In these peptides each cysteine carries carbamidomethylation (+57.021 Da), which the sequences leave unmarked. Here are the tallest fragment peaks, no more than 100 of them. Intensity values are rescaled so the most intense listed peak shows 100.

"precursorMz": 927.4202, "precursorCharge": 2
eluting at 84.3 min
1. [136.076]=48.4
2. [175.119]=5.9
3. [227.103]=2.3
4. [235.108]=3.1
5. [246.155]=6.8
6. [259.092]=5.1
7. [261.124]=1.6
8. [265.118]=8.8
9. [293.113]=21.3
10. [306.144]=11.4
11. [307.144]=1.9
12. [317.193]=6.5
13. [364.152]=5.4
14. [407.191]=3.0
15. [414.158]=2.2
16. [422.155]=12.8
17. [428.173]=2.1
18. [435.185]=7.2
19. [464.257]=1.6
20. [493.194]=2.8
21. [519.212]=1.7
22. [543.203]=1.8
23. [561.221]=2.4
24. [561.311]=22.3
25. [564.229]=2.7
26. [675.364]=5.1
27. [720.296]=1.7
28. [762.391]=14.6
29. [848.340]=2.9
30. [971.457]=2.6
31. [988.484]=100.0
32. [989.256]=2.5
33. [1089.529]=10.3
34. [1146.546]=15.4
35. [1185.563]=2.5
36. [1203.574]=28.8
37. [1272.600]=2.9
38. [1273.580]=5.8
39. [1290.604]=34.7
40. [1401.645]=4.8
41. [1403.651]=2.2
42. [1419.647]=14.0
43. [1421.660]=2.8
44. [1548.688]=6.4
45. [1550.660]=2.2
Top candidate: AAYEESGGTPESNPFAAR (0.99)
Mods: none; Backbone bonds with an ion: 13 of 17; Observed mass: 1852.826 Da; Residues whose order the peaks leave open: A1-Y3, P10-E11, S12-N13
Peaks accounted for:
175.119: y1
246.155: y2
317.193: y3
464.257: y4
561.311: y5
762.391: y7
988.484: y9
1089.529: y10
1146.546: y11
1203.574: y12
1290.604: y13
1419.647: y14
1548.688: y15
306.144: b3
435.185: b4
564.229: b5
971.457: y9-NH3
1185.563: y12-H2O
1272.600: y13-H2O
1273.580: y13-NH3
1401.645: y14-H2O
848.340: b9-H2O
407.191: a4
227.103: internal PE
235.108: internal AY
259.092: internal EE
265.118: internal YE-CO
293.113: internal YE
364.152: internal AYE
422.155: internal YEE
428.173: internal PESN
493.194: internal AYEE
136.076: immonium Y

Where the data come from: Protein cleavage by trypsin. Measurements were performed with Q Exactive as the instrument.